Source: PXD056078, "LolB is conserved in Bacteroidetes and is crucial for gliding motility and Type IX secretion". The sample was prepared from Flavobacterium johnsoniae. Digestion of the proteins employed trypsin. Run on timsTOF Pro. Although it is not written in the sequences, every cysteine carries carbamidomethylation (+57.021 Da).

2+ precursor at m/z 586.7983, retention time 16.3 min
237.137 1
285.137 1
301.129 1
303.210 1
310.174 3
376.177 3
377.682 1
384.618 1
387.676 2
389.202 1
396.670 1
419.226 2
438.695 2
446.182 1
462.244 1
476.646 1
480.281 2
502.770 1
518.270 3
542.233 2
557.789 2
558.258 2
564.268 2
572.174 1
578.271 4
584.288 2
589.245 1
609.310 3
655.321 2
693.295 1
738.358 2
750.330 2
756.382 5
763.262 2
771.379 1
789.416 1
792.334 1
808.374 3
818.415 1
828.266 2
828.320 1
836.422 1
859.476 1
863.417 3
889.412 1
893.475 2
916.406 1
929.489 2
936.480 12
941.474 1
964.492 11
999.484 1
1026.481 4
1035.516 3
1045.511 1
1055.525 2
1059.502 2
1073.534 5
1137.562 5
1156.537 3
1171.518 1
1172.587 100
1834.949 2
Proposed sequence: HAAHFEGIYK
Confidence: confident
Close rivals: none close
Bond coverage: 8 of 9; Source protein: Aspartate kinase (Fjoh_2575, A5FGQ9); Residues: 725-734; Organism: Flavobacterium johnsoniae; Measured neutral mass: 1171.582 Da; Order not fixed by the main ion series: A3-H4
Fragment annotation: 310.17 y(2); 480.28 y(4); 518.27 y(9) 2+; 564.27 b(5); 750.33 b(7); 756.38 y(6); 863.42 b(8); 964.49 y(8); 1026.48 b(9); 1035.52 y(9); 1172.59 precursor